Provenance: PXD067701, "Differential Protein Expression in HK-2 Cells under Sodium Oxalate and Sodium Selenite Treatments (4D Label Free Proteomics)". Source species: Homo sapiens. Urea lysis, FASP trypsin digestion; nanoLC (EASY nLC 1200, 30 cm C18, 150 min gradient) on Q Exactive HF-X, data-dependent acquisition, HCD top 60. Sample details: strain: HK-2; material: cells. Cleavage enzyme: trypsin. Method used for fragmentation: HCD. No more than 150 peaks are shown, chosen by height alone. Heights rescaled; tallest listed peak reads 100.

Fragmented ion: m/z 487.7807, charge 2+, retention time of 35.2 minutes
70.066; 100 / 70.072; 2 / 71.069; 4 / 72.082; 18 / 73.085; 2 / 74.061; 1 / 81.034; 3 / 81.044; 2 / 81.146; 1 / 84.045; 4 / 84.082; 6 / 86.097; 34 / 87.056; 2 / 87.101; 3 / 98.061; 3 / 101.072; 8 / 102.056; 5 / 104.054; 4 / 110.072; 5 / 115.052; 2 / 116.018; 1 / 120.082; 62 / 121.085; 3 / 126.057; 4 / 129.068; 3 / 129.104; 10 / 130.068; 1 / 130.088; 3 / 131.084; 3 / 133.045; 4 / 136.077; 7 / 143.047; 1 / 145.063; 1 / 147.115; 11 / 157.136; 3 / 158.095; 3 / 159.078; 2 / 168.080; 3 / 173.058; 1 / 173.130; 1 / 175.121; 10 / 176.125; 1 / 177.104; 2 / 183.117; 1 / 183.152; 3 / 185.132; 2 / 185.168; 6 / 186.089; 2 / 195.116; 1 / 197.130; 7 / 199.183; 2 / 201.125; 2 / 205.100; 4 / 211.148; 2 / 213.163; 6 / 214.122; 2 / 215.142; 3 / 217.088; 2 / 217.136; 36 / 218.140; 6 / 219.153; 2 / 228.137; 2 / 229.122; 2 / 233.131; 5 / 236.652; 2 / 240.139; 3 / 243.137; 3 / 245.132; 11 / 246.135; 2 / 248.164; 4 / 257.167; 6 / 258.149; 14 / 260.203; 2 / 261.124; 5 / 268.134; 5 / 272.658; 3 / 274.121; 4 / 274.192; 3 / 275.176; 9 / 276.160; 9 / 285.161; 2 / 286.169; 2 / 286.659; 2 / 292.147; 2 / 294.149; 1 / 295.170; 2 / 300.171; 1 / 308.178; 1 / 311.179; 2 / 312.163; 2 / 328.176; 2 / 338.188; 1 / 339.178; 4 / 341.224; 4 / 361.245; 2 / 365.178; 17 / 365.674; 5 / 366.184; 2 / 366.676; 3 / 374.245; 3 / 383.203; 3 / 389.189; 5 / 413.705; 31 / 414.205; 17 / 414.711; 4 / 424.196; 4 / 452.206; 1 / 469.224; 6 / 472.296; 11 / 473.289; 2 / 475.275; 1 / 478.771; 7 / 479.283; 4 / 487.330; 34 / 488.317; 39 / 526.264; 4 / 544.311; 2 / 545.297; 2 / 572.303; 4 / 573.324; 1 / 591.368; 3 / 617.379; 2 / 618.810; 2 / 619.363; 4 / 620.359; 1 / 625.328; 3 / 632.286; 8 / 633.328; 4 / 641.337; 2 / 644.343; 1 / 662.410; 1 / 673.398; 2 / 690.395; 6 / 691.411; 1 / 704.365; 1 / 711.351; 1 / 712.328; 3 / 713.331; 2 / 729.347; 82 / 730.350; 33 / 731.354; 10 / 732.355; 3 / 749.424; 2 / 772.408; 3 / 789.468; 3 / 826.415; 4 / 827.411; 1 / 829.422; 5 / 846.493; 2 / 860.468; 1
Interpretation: QGVAFPISR
P(correct): 0.35
Neutral mass: 973.547 Da
Interpreted peaks:
- 70.066: immonium P
- 120.082: immonium F
- 86.097: immonium L/I
- 72.082: immonium V
- 472.296: y4
- 175.121: y1
- 101.072: a1
- 478.771: p-H2O^2+
- 690.395: y6
- 257.167: a3
- 268.134: b3-NH3
- 84.045: immonium Q-NH3
- 619.363: y5
- 71.069: immonium P M+1
- 168.080: b2-H2O
- 87.101: immonium L/I M+1
- 789.468: y7
- 121.085: immonium F M+1
- 158.095: a2
- 186.089: b2
- 228.137: y4-NH3^2+
- 285.161: b3
- 846.493: y8
- 236.652: y4^2+
- 73.085: immonium V M+1
- 176.125: y1 M+1
- 338.188: b4-H2O